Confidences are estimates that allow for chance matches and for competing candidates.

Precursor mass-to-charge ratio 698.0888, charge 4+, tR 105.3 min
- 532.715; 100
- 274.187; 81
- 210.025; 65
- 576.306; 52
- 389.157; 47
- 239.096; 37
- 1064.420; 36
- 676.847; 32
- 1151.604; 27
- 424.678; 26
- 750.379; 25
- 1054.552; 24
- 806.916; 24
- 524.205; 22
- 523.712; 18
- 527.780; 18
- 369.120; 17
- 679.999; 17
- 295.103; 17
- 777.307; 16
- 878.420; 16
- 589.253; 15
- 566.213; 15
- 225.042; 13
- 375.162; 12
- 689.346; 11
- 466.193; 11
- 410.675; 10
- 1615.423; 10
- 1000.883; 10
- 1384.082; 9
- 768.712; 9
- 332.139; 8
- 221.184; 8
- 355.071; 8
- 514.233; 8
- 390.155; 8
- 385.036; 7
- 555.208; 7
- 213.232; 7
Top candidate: C(pyrocam)HREPNATDLLFSNPPPKDEVDVR (very low)
Observed mass: 2788.326 Da
Annotated peaks: 274.187 y2 | 332.139 b5 2+ | 389.157 b6 2+ | 424.678 b7 2+ | 466.193 b8-H2O 2+ | 523.712 b9-H2O 2+ | 524.205 b9-NH3 2+ | 527.780 y9 2+ | 532.715 b9 2+ | 566.213 b4 | 576.306 y10 2+ | 589.253 b10 2+ | 676.847 y12 2+ | 750.379 y13 2+ | 777.307 b6 | 806.916 y14 2+ | 1054.552 y9 | 1064.420 b9 | 1151.604 y10

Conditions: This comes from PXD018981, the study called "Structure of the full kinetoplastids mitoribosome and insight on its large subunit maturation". Species in the dataset: Leishmania tarentolae and Trypanosoma cruzi cruzi. Enzyme used for proteolysis: trypsin. Run on Q Exactive.